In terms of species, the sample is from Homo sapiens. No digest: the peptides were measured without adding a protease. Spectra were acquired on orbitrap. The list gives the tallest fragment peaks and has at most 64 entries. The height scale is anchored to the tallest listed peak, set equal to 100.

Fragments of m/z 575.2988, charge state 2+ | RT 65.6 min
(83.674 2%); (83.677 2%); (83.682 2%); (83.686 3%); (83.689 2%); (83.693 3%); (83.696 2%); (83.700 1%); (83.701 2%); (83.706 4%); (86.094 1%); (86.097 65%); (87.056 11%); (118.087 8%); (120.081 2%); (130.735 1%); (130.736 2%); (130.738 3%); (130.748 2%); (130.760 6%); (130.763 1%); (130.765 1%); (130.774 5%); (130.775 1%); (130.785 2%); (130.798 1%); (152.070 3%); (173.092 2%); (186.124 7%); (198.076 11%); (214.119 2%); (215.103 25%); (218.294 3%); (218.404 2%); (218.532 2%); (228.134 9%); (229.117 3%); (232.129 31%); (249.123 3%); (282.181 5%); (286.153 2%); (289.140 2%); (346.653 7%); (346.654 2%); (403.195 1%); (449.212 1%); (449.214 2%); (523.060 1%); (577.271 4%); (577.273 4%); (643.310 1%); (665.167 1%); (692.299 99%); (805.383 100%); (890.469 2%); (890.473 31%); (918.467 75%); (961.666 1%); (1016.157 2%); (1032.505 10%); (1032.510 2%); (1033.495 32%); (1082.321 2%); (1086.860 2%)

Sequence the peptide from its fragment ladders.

Precursor record: m/z 575.2988 | charge 2+ | neutral mass 1148.583 Da.

b series, N-terminal end first, starting from the mass of a proton (1.007):
b2 286.153: +285.146 = a gap that may be E + R, or V + W (this step gives no order)
b3 449.214: +163.061 = Y
b4 577.273: +128.059 = Q
b5 692.299: +115.026 = D
b6 805.383: +113.084 = L/I
b7 918.467: +113.084 = L/I
b8 1032.510: +114.043 = N
Between the last b ion and the whole peptide (MH+ - H2O): 99.07 = V

These steps get as far as [gap 285.146]YQDLLNV, leaving the gaps open. Any L could be I.

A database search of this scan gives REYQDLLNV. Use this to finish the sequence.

- RE: calculated 285.144, observed 285.146
Whole peptide: calculated 1148.583 Da, measured 1148.583.

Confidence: 0.99
Fragment assignments:
86.097  Imm-L/I
87.056  Imm-N
118.087  y1
214.119  y2-H2O
215.103  y2-NH3
228.134  int. LN
229.117  int. DL
232.129  y2
286.153  b2
289.140  b4(2+)
346.654  b5(2+)
403.195  b6(2+)
449.214  b3
577.273  b4
692.299  b5
805.383  b6
890.473  a7
918.467  b7
1032.510  b8